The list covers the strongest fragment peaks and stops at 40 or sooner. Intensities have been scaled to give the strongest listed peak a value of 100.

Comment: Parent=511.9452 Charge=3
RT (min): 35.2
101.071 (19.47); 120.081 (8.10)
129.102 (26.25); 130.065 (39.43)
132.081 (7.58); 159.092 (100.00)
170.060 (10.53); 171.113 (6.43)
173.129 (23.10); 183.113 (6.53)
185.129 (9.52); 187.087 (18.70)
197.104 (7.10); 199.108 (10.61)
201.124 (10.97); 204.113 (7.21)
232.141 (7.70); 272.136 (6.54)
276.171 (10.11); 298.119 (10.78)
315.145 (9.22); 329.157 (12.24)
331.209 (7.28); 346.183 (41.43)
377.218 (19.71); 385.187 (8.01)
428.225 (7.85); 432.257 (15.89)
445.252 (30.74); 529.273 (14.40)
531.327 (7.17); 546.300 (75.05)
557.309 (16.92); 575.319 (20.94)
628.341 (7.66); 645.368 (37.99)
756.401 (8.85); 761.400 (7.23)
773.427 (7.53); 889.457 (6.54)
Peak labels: imm. Q at 101.071, imm. F at 120.081, imm. W at 159.092, int(TP-CO) at 171.113, int(VT-CO) at 173.129, int(VT-H2O) at 183.113, int(TP) at 199.108, int(VT) at 201.124, y2-NH3 at 272.136, b2 at 276.171, int(WQ) at 315.145, y3-NH3 at 329.157, y3 at 346.183, b3 at 377.218, int(PTW) at 385.187, y4-NH3 at 428.225, y4 at 445.252, y5-NH3 at 529.273, y5 at 546.300, b5-H2O at 557.309, b5 at 575.319, y6-NH3 at 628.341, y6 at 645.368, y7-NH3 at 756.401, b6 at 761.400, y7 at 773.427, b7 at 889.457
Assignment: KFTPTWQVTVGRN - 99%
Formula: C70H108N20O19
Theoretical neutral mass: 1532.8100 Da
Precursor error: +2.5 ppm
Intensity explained: 75%
Bond coverage: 8 of 12
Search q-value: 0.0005
Neutral mass: 1532.814 Da
Peptide ends: one end was not made by the enzyme
Order taken from the database: K1-F2, P4-T5, G11-N13

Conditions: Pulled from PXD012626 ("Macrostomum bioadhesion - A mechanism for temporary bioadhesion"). Sample species: Macrostomum lignano. Experimental condition: strain: DV1; material: tail tissue; extract: deglycosylated. Enzymatic digestion was performed using Lys-N. Data were collected with HCD fragmentation on Q Exactive.